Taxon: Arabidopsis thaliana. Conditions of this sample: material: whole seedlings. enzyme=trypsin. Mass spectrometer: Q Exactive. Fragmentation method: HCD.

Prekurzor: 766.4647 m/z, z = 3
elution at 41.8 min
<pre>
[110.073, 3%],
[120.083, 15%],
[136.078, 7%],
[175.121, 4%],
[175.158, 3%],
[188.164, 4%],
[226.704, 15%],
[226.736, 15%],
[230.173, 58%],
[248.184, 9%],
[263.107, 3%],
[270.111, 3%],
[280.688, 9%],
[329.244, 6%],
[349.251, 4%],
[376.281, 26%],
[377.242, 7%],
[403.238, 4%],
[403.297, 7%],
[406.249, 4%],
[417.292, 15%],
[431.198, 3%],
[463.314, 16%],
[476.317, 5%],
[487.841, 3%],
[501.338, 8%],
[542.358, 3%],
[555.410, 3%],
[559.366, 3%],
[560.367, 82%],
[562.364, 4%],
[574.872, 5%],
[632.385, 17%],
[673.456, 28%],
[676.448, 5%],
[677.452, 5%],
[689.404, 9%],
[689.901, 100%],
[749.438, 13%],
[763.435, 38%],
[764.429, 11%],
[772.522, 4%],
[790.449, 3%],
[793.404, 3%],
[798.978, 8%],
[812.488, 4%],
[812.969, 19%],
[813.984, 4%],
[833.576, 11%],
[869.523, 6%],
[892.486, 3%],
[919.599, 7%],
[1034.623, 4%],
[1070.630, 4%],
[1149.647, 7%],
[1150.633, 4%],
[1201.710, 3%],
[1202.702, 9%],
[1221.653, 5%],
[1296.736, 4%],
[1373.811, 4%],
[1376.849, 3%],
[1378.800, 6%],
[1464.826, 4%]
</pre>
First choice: [TMT6plex]-FVK[TMT6plex]PAFDDFVLPSK[TMT6plex]
Probability: 99%
Next best: none found
Mods: a TMT 6/10/11-plex tag on the N-terminus, a TMT 6/10/11-plex tag on K3 and a TMT 6/10/11-plex tag on K14
Molecular formula: C103[13C]12H176N19[15N]3O26
Mass error: +12.3 ppm
Matched intensity: 73%
Bonds covered: 12 of 13
Observed mass: 2296.372 Da
Stretches of unproven order: P4-A5
Fragment assignments:
<pre>
[110.073, 3%] (unknown),
[120.083, 15%] (Imm-F),
[136.078, 7%] (unknown),
[175.121, 4%] (unknown),
[175.158, 3%] (unknown),
[188.164, 4%] (unknown),
[226.704, 15%] (unknown),
[226.736, 15%] (unknown),
[230.173, 58%] (tag ion),
[248.184, 9%] (unknown),
[263.107, 3%] (internal-FD),
[270.111, 3%] (unknown),
[280.688, 9%] (y3^2),
[329.244, 6%] (unknown),
[349.251, 4%] (a1),
[376.281, 26%] (y1),
[377.242, 7%] (b1),
[403.238, 4%] (unknown),
[403.297, 7%] (unknown),
[406.249, 4%] (unknown),
[417.292, 15%] (b3^2),
[431.198, 3%] (internal-PAFD),
[463.314, 16%] (y2),
[476.317, 5%] (b2),
[487.841, 3%] (unknown),
[501.338, 8%] (b5^2),
[542.358, 3%] (y3-H2O),
[555.410, 3%] (unknown),
[559.366, 3%] (unknown),
[560.367, 82%] (y3),
[562.364, 4%] (unknown),
[574.872, 5%] (b6^2),
[632.385, 17%] (b7^2),
[673.456, 28%] (y4),
[676.448, 5%] (unknown),
[677.452, 5%] (unknown),
[689.404, 9%] (unknown),
[689.901, 100%] (b8^2),
[749.438, 13%] (unknown),
[763.435, 38%] (b9^2),
[764.429, 11%] (unknown),
[772.522, 4%] (y5),
[790.449, 3%] (unknown),
[793.404, 3%] (unknown),
[798.978, 8%] (unknown),
[812.488, 4%] (unknown),
[812.969, 19%] (b10^2),
[813.984, 4%] (unknown),
[833.576, 11%] (b3),
[869.523, 6%] (b11^2),
[892.486, 3%] (unknown),
[919.599, 7%] (y6),
[1034.623, 4%] (y7),
[1070.630, 4%] (unknown),
[1149.647, 7%] (y8),
[1150.633, 4%] (y8 iso1),
[1201.710, 3%] (unknown),
[1202.702, 9%] (unknown),
[1221.653, 5%] (unknown),
[1296.736, 4%] (y9),
[1373.811, 4%] (unknown),
[1376.849, 3%] (unknown),
[1378.800, 6%] (b8),
[1464.826, 4%] (y11)
</pre>